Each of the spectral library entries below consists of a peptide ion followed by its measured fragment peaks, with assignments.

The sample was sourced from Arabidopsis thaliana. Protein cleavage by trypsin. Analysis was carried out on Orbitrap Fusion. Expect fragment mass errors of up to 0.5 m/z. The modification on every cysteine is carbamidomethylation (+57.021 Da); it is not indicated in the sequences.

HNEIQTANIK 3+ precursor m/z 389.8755
pico m/z 129.10, int. 31 "y1-H2O"
pico m/z 130.04, int. 12
pico m/z 147.10, int. 17 "y1"
pico m/z 186.01, int. 16
pico m/z 200.18, int. 17
pico m/z 207.07, int. 10
pico m/z 224.38, int. 13
pico m/z 225.30, int. 8
pico m/z 233.94, int. 18
pico m/z 235.04, int. 14
pico m/z 236.13, int. 7
pico m/z 244.17, int. 9
pico m/z 252.05, int. 76 "b2"
pico m/z 260.18, int. 20 "y2"
pico m/z 266.12, int. 8
pico m/z 287.08, int. 20
pico m/z 294.16, int. 12
pico m/z 328.68, int. 8 "y6-H2O²⁺"
pico m/z 335.13, int. 8
pico m/z 345.15, int. 8
pico m/z 353.13, int. 19 "a3 or b6-H2O²⁺"
pico m/z 357.16, int. 11
pico m/z 363.12, int. 100 "b3-H2O"
pico m/z 364.12, int. 19
pico m/z 374.33, int. 17 "y3"
pico m/z 380.12, int. 24
pico m/z 381.15, int. 87 "b3"
pico m/z 382.14, int. 17 "b3 M+1"
pico m/z 398.15, int. 29 "b7²⁺"
pico m/z 445.29, int. 20 "y4"
pico m/z 466.27, int. 13 "a4"
pico m/z 493.33, int. 7
pico m/z 494.27, int. 27 "b4"
pico m/z 511.32, int. 13 "b9²⁺"
pico m/z 546.34, int. 32 "y5"
pico m/z 551.36, int. 20
pico m/z 594.26, int. 13
pico m/z 639.33, int. 12
pico m/z 657.42, int. 16
pico m/z 679.41, int. 8
Posterior probability: 0.99

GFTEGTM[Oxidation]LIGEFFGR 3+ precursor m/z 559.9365
pico m/z 147.06, int. 8
pico m/z 177.06, int. 14 "a2"
pico m/z 185.14, int. 6
pico m/z 187.10, int. 7 "b2-H2O"
pico m/z 216.13, int. 7
pico m/z 245.22, int. 10
pico m/z 261.27, int. 7
pico m/z 288.14, int. 16 "b3-H2O"
pico m/z 306.14, int. 7 "b3"
pico m/z 316.10, int. 45
pico m/z 334.10, int. 8
pico m/z 342.24, int. 6
pico m/z 361.91, int. 14 "b7-H2O²⁺"
pico m/z 379.24, int. 11 "y3"
pico m/z 389.30, int. 12
pico m/z 412.26, int. 8
pico m/z 413.24, int. 9 "y7²⁺"
pico m/z 417.25, int. 7 "b4-H2O"
pico m/z 419.18, int. 7
pico m/z 429.24, int. 12
pico m/z 474.23, int. 16 "b5-H2O"
pico m/z 526.29, int. 20 "y4"
pico m/z 542.20, int. 8
pico m/z 543.26, int. 15 "y9²⁺"
pico m/z 557.34, int. 7
pico m/z 655.26, int. 12 "y5"
pico m/z 659.42, int. 6
pico m/z 704.37, int. 7
pico m/z 706.43, int. 12
pico m/z 707.41, int. 7
pico m/z 712.33, int. 100 "y6"
pico m/z 713.27, int. 36 "y6 M+1"
pico m/z 722.35, int. 9 "b7-H2O"
pico m/z 777.61, int. 10
pico m/z 825.48, int. 25 "y7"
pico m/z 826.45, int. 13 "y7 M+1"
pico m/z 836.46, int. 10
pico m/z 938.60, int. 12 "y8"
pico m/z 939.50, int. 7 "y8 M+1"
pico m/z 1021.56, int. 6
Posterior probability: 0.99

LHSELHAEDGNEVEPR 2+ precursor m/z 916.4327
pico m/z 234.04, int. 13
pico m/z 251.17, int. 45 "b2"
pico m/z 272.12, int. 65 "y2"
pico m/z 449.29, int. 26 "b4-H2O or y8-H2O²⁺"
pico m/z 467.18, int. 45 "b4"
pico m/z 580.27, int. 35 "b5"
pico m/z 626.90, int. 16 "y11²⁺"
pico m/z 689.34, int. 17 "a6"
pico m/z 717.31, int. 29 "b6"
pico m/z 718.46, int. 13 "b6 M+1"
pico m/z 770.58, int. 33
pico m/z 788.49, int. 15 "b7"
pico m/z 791.65, int. 77 "y14²⁺"
pico m/z 792.58, int. 12
pico m/z 800.39, int. 62 "y7"
pico m/z 801.53, int. 41 "y7 M+1"
pico m/z 848.24, int. 19
pico m/z 851.48, int. 20
pico m/z 860.08, int. 47 "y15²⁺"
pico m/z 860.86, int. 14
pico m/z 898.70, int. 22
pico m/z 899.59, int. 15
pico m/z 907.67, int. 45 "precursor-H2O²⁺"
pico m/z 908.57, int. 22
pico m/z 939.01, int. 18
pico m/z 1032.48, int. 24 "b9"
pico m/z 1044.49, int. 48 "y9"
pico m/z 1045.56, int. 14 "y9 M+1"
pico m/z 1115.49, int. 100 "y10"
pico m/z 1116.48, int. 59 "y10 M+1"
pico m/z 1117.52, int. 16
pico m/z 1252.60, int. 88 "y11"
pico m/z 1253.59, int. 91
pico m/z 1254.56, int. 36
pico m/z 1365.64, int. 15 "y12"
pico m/z 1366.74, int. 23
pico m/z 1560.81, int. 17 "b14"
pico m/z 1581.78, int. 16 "y14"
pico m/z 1582.80, int. 27
pico m/z 1583.70, int. 14
Posterior probability: 0.99